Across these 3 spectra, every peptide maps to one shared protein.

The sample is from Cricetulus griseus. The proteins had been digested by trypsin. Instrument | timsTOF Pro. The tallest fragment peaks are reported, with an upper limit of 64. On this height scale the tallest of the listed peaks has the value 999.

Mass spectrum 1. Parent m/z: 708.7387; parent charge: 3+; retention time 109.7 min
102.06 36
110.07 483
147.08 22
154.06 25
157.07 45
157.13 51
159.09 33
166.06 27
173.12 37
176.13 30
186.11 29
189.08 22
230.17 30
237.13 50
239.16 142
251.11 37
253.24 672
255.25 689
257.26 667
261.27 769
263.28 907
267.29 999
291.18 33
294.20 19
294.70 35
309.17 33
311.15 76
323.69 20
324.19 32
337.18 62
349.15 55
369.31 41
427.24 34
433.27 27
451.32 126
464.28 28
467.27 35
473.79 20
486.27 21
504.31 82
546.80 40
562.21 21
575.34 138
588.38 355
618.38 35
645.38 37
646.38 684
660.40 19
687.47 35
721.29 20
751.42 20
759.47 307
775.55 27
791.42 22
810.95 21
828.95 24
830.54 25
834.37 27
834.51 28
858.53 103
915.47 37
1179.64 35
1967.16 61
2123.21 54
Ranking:
1. [TMTpro]-GAAAAIVSSEEFVHK[TMTpro], 99%
What each peak is:
102.06 36 immonium E
110.07 483 immonium H
147.08 22 ?
154.06 25 ?
157.07 45 ?
157.13 51 ?
159.09 33 ?
166.06 27 ?
173.12 37 ?
176.13 30 ?
186.11 29 ?
189.08 22 ?
230.17 30 ?
237.13 50 ?
239.16 142 ?
251.11 37 ?
253.24 672 ?
255.25 689 ?
257.26 667 ?
261.27 769 ?
263.28 907 ?
267.29 999 ?
291.18 33 ?
294.20 19 ?
294.70 35 y2++
309.17 33 ?
311.15 76 ?
323.69 20 ?
324.19 32 ?
337.18 62 ?
349.15 55 ?
369.31 41 ?
427.24 34 ?
433.27 27 b2
451.32 126 y1
464.28 28 ?
467.27 35 ?
473.79 20 ?
486.27 21 ?
504.31 82 b3
546.80 40 y6++
562.21 21 ?
575.34 138 b4
588.38 355 y2
618.38 35 ?
645.38 37 ?
646.38 684 b5
660.40 19 ?
687.47 35 ?
721.29 20 ?
751.42 20 ?
759.47 307 b6
775.55 27 ?
791.42 22 ?
810.95 21 y12++
828.95 24 ?
830.54 25 a7
834.37 27 ?
834.51 28 y4
858.53 103 b7
915.47 37 ?
1179.64 35 y7
1967.16 61 ?
2123.21 54 ?

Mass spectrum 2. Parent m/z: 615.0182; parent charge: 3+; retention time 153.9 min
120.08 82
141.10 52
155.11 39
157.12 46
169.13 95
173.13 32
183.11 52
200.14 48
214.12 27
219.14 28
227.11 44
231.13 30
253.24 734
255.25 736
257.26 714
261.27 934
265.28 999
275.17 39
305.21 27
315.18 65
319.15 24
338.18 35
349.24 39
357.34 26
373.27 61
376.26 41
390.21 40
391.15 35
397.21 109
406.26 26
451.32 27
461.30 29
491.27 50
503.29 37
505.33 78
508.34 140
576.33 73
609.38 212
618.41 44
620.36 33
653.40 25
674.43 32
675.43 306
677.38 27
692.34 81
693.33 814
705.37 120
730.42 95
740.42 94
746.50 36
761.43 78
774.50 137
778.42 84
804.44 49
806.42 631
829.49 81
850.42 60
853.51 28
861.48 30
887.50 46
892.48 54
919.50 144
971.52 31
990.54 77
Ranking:
1. [TMTpro]-ADSDLLALMTGK[TMTpro], 99%
What each peak is:
120.08 82 ?
141.10 52 ?
155.11 39 ?
157.12 46 ?
169.13 95 ?
173.13 32 ?
183.11 52 ?
200.14 48 ?
214.12 27 ?
219.14 28 ?
227.11 44 ?
231.13 30 ?
253.24 734 ?
255.25 736 ?
257.26 714 ?
261.27 934 ?
265.28 999 ?
275.17 39 ?
305.21 27 tag ion
315.18 65 ?
319.15 24 ?
338.18 35 ?
349.24 39 ?
357.34 26 ?
373.27 61 ?
376.26 41 ?
390.21 40 ?
391.15 35 ?
397.21 109 ?
406.26 26 ?
451.32 27 y1
461.30 29 ?
491.27 50 b2
503.29 37 ?
505.33 78 ?
508.34 140 y2
576.33 73 ?
609.38 212 y3
618.41 44 ?
620.36 33 ?
653.40 25 ?
674.43 32 ?
675.43 306 ?
677.38 27 ?
692.34 81 ?
693.33 814 b4
705.37 120 ?
730.42 95 ?
740.42 94 y4
746.50 36 ?
761.43 78 ?
774.50 137 ?
778.42 84 a5
804.44 49 ?
806.42 631 b5
829.49 81 ?
850.42 60 ?
853.51 28 y5
861.48 30 ?
887.50 46 ?
892.48 54 ?
919.50 144 b6
971.52 31 ?
990.54 77 b7

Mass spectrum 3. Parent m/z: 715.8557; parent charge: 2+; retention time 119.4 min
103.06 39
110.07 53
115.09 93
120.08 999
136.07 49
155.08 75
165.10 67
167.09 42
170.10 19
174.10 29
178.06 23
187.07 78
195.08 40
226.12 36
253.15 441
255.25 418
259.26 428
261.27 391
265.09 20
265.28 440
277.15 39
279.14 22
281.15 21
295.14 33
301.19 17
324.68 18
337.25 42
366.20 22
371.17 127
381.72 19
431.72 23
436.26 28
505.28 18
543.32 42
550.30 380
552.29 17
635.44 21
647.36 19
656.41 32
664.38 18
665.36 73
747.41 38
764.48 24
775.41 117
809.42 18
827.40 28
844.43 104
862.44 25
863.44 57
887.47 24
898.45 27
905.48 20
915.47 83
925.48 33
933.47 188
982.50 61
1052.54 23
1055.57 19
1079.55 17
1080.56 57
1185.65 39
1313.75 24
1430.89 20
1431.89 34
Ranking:
1. [TMTpro]-MNPQSAFFQG, 99%
What each peak is:
103.06 39 ?
110.07 53 ?
115.09 93 ?
120.08 999 immonium F
136.07 49 ?
155.08 75 ?
165.10 67 ?
167.09 42 ?
170.10 19 ?
174.10 29 ?
178.06 23 ?
187.07 78 y2-NH3
195.08 40 ?
226.12 36 ?
253.15 441 ?
255.25 418 ?
259.26 428 ?
261.27 391 ?
265.09 20 ?
265.28 440 ?
277.15 39 ?
279.14 22 ?
281.15 21 ?
295.14 33 ?
301.19 17 ?
324.68 18 ?
337.25 42 ?
366.20 22 ?
371.17 127 ?
381.72 19 ?
431.72 23 ?
436.26 28 b1
505.28 18 ?
543.32 42 ?
550.30 380 b2
552.29 17 ?
635.44 21 ?
647.36 19 b3
656.41 32 ?
664.38 18 ?
665.36 73 ?
747.41 38 a4
764.48 24 ?
775.41 117 b4
809.42 18 ?
827.40 28 ?
844.43 104 b5-H2O
862.44 25 b5
863.44 57 ?
887.47 24 ?
898.45 27 ?
905.48 20 a6
915.47 83 b6-H2O
925.48 33 ?
933.47 188 b6
982.50 61 ?
1052.54 23 a7
1055.57 19 ?
1079.55 17 ?
1080.56 57 b7
1185.65 39 ?
1313.75 24 ?
1430.89 20 ?
1431.89 34 ?

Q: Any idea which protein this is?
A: Sterol carrier protein 2 (Scp2, G3GW11).

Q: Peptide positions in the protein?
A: GAAAAIVSSEEFVHK (230-244), ADSDLLALMTGK (500-511), MNPQSAFFQG (512-521).

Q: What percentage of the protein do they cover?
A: They account for 37 of the protein's 547 residues (7%).